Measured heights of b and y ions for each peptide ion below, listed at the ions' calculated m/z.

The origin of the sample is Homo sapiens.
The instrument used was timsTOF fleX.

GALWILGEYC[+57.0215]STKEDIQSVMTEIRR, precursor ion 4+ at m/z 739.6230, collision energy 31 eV
{"mz": 428.229, "i": 41} (b4)
{"mz": 541.313, "i": 57} (b5)
{"mz": 654.397, "i": 51} (b6)
{"mz": 674.356, "i": 57} (y11++)
{"mz": 711.419, "i": 30} (b7)
{"mz": 738.877, "i": 34} (y12++)
{"mz": 740.369, "i": 60} (b13++)
{"mz": 840.461, "i": 40} (b8)
{"mz": 896.965, "i": 69} (y15++)
{"mz": 904.503, "i": 97} (y7)
{"mz": 976.980, "i": 45} (y16++)
{"mz": 1123.033, "i": 90} (y18++)
{"mz": 1151.544, "i": 69} (y19++)
{"mz": 1208.086, "i": 100} (y20++)

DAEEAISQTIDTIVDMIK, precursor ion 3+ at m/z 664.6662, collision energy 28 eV
{"mz": 316.114, "i": 8} (b3)
{"mz": 391.237, "i": 12} (y3)
{"mz": 410.236, "i": 12} (y7++)
{"mz": 445.157, "i": 12} (b4)
{"mz": 467.749, "i": 12} (y8++)
{"mz": 506.264, "i": 15} (y4)
{"mz": 516.194, "i": 27} (b5)
{"mz": 524.291, "i": 10} (y9++)
{"mz": 574.815, "i": 9} (y10++)
{"mz": 605.333, "i": 89} (y5)
{"mz": 629.278, "i": 25} (b6)
{"mz": 638.844, "i": 6} (y11++)
{"mz": 682.361, "i": 10} (y12++)
{"mz": 716.310, "i": 7} (b7)
{"mz": 718.417, "i": 29} (y6)
{"mz": 738.903, "i": 3} (y13++)
{"mz": 774.421, "i": 9} (y14++)
{"mz": 819.464, "i": 21} (y7)
{"mz": 838.942, "i": 6} (y15++)
{"mz": 844.368, "i": 8} (b8)
{"mz": 903.464, "i": 7} (y16++)
{"mz": 934.491, "i": 100} (y8)
{"mz": 945.416, "i": 25} (b9)
{"mz": 1047.575, "i": 25} (y9)
{"mz": 1058.500, "i": 5} (b10)
{"mz": 1148.623, "i": 15} (y10)
{"mz": 1173.527, "i": 7} (b11)
{"mz": 1274.575, "i": 4} (b12)
{"mz": 1276.682, "i": 1} (y11)
{"mz": 1363.714, "i": 3} (y12)

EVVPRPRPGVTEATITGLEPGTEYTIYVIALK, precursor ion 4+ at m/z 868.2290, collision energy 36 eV
{"mz": 331.234, "i": 41} (y3)
{"mz": 444.318, "i": 33} (y4)
{"mz": 543.386, "i": 48} (y5)
{"mz": 544.322, "i": 43} (b10++)
{"mz": 657.371, "i": 47} (y11++)
{"mz": 694.886, "i": 61} (b13++)
{"mz": 706.450, "i": 51} (y6)
{"mz": 734.408, "i": 100} (y13++)
{"mz": 745.410, "i": 18} (b14++)
{"mz": 801.952, "i": 61} (b15++)
{"mz": 819.534, "i": 37} (y7)
{"mz": 852.476, "i": 48} (b16++)
{"mz": 880.986, "i": 58} (b17++)
{"mz": 920.582, "i": 30} (y8)
{"mz": 937.528, "i": 39} (b18++)
{"mz": 1002.050, "i": 73} (b19++)
{"mz": 1083.645, "i": 30} (y9)
{"mz": 1194.132, "i": 63} (b23++)
{"mz": 1313.735, "i": 21} (y11)
{"mz": 1317.727, "i": 33} (b12)
{"mz": 1326.187, "i": 61} (b25++)
{"mz": 1370.757, "i": 7} (y12)
{"mz": 1467.809, "i": 35} (y13)

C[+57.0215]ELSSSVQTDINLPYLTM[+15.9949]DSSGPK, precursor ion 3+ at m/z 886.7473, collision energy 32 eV
{"mz": 301.187, "i": 57} (y3)
{"mz": 475.251, "i": 80} (y5)
{"mz": 590.278, "i": 11} (y6)
{"mz": 606.284, "i": 42} (y11++)
{"mz": 662.826, "i": 78} (y12++)
{"mz": 737.313, "i": 26} (y7)
{"mz": 776.390, "i": 76} (y14++)
{"mz": 838.361, "i": 51} (y8)
{"mz": 884.427, "i": 26} (y16++)
{"mz": 891.388, "i": 100} (b8)
{"mz": 951.445, "i": 82} (y9)
{"mz": 1107.462, "i": 42} (b10)
{"mz": 1185.081, "i": 54} (y22++)
{"mz": 1211.561, "i": 11} (y11)
{"mz": 1447.673, "i": 35} (b13)

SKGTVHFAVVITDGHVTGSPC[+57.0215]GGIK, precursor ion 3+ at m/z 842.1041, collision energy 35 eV
{"mz": 473.272, "i": 41} (b5)
{"mz": 631.323, "i": 83} (y6)
{"mz": 642.804, "i": 91} (y13++)
{"mz": 718.355, "i": 100} (y7)
{"mz": 749.870, "i": 59} (y15++)
{"mz": 775.377, "i": 32} (y8)
{"mz": 775.410, "i": 82} (b15++)
{"mz": 824.944, "i": 82} (b16++)
{"mz": 876.424, "i": 11} (y9)
{"mz": 884.457, "i": 52} (y18++)
{"mz": 927.505, "i": 69} (b9)
{"mz": 975.493, "i": 56} (y10)
{"mz": 1112.552, "i": 41} (y11)
{"mz": 1189.600, "i": 42} (b24++)

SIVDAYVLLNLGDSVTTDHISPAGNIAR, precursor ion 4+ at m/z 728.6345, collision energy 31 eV
{"mz": 415.219, "i": 34} (b4)
{"mz": 473.283, "i": 46} (y4)
{"mz": 486.256, "i": 25} (b5)
{"mz": 530.305, "i": 38} (y5)
{"mz": 626.326, "i": 46} (y12++)
{"mz": 649.319, "i": 37} (b6)
{"mz": 676.849, "i": 78} (y13++)
{"mz": 698.394, "i": 28} (y7)
{"mz": 726.384, "i": 42} (y14++)
{"mz": 748.388, "i": 54} (b7)
{"mz": 769.900, "i": 49} (y15++)
{"mz": 785.426, "i": 50} (y8)
{"mz": 827.413, "i": 51} (y16++)
{"mz": 855.924, "i": 65} (y17++)
{"mz": 861.472, "i": 39} (b8)
{"mz": 898.510, "i": 6} (y9)
{"mz": 912.466, "i": 34} (y18++)
{"mz": 969.487, "i": 100} (y19++)
{"mz": 974.556, "i": 27} (b9)
{"mz": 1026.029, "i": 32} (y20++)
{"mz": 1035.569, "i": 8} (y10)
{"mz": 1082.572, "i": 23} (y21++)
{"mz": 1088.599, "i": 36} (b10)
{"mz": 1132.106, "i": 39} (y22++)
{"mz": 1213.637, "i": 39} (y23++)
{"mz": 1251.644, "i": 15} (y12)

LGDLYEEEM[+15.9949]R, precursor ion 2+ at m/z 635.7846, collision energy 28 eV
{"mz": 286.140, "i": 66} (b3)
{"mz": 399.224, "i": 23} (b4)
{"mz": 451.197, "i": 23} (y3)
{"mz": 562.287, "i": 28} (b5)
{"mz": 580.240, "i": 100} (y4)
{"mz": 691.330, "i": 50} (b6)
{"mz": 709.282, "i": 74} (y5)
{"mz": 872.345, "i": 97} (y6)
{"mz": 985.430, "i": 53} (y7)
{"mz": 1100.456, "i": 48} (y8)
{"mz": 1157.478, "i": 50} (y9)

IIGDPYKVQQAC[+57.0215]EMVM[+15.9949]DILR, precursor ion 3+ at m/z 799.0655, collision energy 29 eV
{"mz": 399.224, "i": 67} (b4)
{"mz": 516.314, "i": 29} (y4)
{"mz": 607.332, "i": 36} (b11++)
{"mz": 627.288, "i": 93} (y10++)
{"mz": 663.349, "i": 20} (y5)
{"mz": 687.348, "i": 98} (b12++)
{"mz": 751.869, "i": 100} (b13++)
{"mz": 762.418, "i": 42} (y6)
{"mz": 787.435, "i": 22} (b7)
{"mz": 817.389, "i": 61} (b14++)
{"mz": 866.923, "i": 54} (b15++)
{"mz": 893.458, "i": 15} (y7)
{"mz": 998.986, "i": 83} (y16++)
{"mz": 1014.562, "i": 52} (b9)
{"mz": 1054.497, "i": 26} (b18++)
{"mz": 1085.010, "i": 70} (y18++)
{"mz": 1111.039, "i": 64} (b19++)
{"mz": 1141.552, "i": 81} (y19++)